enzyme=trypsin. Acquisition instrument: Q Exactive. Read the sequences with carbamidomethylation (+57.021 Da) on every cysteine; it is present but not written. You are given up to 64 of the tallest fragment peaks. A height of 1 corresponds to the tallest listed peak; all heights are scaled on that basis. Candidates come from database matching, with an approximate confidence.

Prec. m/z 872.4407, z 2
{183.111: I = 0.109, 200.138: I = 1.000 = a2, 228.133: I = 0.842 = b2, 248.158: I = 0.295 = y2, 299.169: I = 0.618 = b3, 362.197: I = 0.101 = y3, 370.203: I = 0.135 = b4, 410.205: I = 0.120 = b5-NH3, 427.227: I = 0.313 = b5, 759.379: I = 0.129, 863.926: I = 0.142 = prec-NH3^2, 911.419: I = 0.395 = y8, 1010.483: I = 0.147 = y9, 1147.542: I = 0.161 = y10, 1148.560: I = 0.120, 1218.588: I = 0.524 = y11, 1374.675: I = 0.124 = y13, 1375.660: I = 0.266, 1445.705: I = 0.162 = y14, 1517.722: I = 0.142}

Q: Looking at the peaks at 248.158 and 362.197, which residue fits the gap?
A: The peaks are 114.039 apart, matching asparagine (N) with residue mass 114.043.

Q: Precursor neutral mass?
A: From (m/z − 1.00728) × 2 we get 1742.867 Da.

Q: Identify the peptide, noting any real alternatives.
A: NIAAGVAHVNSSFNNTK [99%]